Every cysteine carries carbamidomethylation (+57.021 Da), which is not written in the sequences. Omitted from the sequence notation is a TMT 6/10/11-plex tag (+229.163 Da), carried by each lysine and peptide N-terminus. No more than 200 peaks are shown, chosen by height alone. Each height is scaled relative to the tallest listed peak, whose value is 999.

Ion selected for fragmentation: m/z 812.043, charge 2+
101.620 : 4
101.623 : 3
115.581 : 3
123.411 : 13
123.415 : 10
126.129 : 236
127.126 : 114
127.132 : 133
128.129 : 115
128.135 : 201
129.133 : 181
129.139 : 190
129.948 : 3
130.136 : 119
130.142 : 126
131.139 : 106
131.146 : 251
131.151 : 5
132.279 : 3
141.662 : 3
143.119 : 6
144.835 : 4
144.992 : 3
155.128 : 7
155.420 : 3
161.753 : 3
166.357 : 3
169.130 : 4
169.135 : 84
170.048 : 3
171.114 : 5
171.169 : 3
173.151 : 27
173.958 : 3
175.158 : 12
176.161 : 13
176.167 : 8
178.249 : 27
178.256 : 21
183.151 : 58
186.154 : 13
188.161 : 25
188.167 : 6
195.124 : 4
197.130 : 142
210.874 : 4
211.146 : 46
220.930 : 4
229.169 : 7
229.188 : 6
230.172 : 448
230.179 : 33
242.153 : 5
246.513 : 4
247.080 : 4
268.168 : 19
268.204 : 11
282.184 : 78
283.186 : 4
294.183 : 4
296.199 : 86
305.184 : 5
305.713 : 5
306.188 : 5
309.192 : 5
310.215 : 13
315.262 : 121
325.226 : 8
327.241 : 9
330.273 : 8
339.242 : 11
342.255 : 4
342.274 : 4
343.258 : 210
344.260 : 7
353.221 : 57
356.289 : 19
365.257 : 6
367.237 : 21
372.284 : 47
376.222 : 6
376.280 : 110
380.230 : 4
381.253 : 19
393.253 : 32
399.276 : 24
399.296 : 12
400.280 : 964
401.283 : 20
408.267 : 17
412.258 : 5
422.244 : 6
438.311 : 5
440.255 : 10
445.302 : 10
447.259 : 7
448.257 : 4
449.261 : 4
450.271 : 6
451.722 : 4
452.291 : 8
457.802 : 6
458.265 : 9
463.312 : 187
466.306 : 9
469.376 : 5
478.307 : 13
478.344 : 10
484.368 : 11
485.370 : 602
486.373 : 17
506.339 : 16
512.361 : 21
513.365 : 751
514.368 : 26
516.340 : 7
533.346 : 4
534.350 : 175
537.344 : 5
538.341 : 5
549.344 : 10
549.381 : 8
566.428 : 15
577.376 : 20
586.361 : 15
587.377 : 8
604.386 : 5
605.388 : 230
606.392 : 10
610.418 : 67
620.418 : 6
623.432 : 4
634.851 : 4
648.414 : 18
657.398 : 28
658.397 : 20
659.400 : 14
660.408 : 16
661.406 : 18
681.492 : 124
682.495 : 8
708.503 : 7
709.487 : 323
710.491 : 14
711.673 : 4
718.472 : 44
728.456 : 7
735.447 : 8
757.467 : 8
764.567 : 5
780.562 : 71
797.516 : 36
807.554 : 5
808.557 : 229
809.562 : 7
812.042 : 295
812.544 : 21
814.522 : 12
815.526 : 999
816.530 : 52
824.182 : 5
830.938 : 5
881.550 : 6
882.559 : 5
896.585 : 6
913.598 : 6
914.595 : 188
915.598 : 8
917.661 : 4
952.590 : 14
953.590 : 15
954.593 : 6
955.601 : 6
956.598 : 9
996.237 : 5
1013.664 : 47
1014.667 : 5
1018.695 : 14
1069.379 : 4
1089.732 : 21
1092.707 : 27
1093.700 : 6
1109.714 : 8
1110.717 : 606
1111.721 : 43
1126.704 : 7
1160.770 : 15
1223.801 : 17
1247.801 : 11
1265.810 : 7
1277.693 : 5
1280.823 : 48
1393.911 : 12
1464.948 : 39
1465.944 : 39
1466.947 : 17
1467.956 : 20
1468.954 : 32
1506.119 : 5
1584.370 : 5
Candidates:
- LGIPVVPIAASK	confident
PTMs: only the fixed ones; Molecular formula: C71[13C]8H137N15[15N]2O18; Calculated mass: 1622.0537 Da
Annotated peaks: {"376.280": "y1", "463.312": "y2", "534.350": "y3", "605.388": "y4", "718.472": "y5", "815.526": "y6", "408.267": "y6 2+", "914.595": "y7", "457.802": "y7 2+", "1013.664": "y8", "1110.717": "y9", "1223.801": "y10", "1280.823": "y11", "343.258": "b1", "400.280": "b2", "513.365": "b3", "610.418": "b4", "709.487": "b5", "808.557": "b6", "1018.695": "b8", "1089.732": "b9", "1160.770": "b10", "1247.801": "b11", "445.302": "y2-H2O", "516.340": "y3-H2O", "587.377": "y4-H2O", "797.516": "y6-H2O", "896.585": "y7-H2O", "1092.707": "y9-H2O", "315.262": "a1", "372.284": "a2", "485.370": "a3", "681.492": "a5", "780.562": "a6", "812.042": "p 2+", "143.119": "int. GI-CO", "169.135": "int. PV-CO", "171.114": "int. GI", "183.151": "int. IP-CO", "197.130": "int. PV", "211.146": "int. IP", "268.168": "int. GIP", "282.184": "int. PIA", "296.199": "int. PVV", "310.215": "int. IPV", "353.221": "int. PIAA", "367.237": "int. GIPV", "381.253": "int. VPIA", "393.253": "int. PVVP", "440.255": "int. PIAAS", "506.339": "int. PVVPI", "577.376": "int. PVVPIA", "230.172": "cleaved tag", "126.129": "reporter ion", "127.126": "reporter ion", "127.132": "reporter ion", "128.129": "reporter ion", "128.135": "reporter ion", "129.133": "reporter ion", "129.139": "reporter ion", "130.136": "reporter ion", "130.142": "reporter ion", "131.139": "reporter ion", "131.146": "reporter ion", "131.151": "reporter ion", "283.186": "int. PIA M+1", "344.260": "b1 M+1", "401.283": "b2 M+1", "486.373": "a3 M+1", "514.368": "b3 M+1", "606.392": "y4 M+1", "682.495": "a5 M+1", "710.491": "b5 M+1", "809.562": "b6 M+1", "812.544": "p 2+ M+1", "816.530": "y6 M+1", "915.598": "y7 M+1", "1014.667": "y8 M+1", "1111.721": "y9 M+1"}

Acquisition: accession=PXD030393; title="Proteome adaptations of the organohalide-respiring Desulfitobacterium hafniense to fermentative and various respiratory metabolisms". Taxon: Desulfitobacterium hafniense DCB-2. The sample: strain: DCB-2; material: cells; extract: OFF-Gel peptide fraction; fraction: 12. Digestion of the proteins employed trypsin. Setup: Orbitrap Fusion Lumos, HCD.